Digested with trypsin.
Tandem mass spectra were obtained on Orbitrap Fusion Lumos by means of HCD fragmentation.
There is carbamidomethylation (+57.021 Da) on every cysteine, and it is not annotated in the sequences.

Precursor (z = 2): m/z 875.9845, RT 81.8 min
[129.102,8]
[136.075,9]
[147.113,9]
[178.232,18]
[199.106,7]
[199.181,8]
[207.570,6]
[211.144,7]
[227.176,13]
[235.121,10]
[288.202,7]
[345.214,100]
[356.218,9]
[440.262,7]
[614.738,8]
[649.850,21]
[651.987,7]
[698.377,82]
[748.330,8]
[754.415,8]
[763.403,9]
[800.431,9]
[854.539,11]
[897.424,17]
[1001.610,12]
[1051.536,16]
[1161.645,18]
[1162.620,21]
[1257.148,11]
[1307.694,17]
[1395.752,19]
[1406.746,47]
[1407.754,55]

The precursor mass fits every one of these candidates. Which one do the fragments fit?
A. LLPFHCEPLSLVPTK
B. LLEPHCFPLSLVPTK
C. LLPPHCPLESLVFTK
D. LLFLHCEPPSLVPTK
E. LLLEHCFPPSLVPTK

Answer: B
Matched b and y ion counts: 7 for A, 13 for B, 2 for C, 5 for D and 5 for E.

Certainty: near certain
Fragment annotation:
y3	345.214
y12(2+)	698.377
b12 iso1	1407.754
b12	1406.746
y11(2+)	649.850
y12	1395.752
y10	1161.645
b11	1307.694
b7	897.424
b2	227.176
y9	1001.610
y8	854.539
internal PH	235.121
b3	356.218
y1	147.113
y1-H2O	129.102
a2	199.181
internal PL	211.144
internal PT	199.106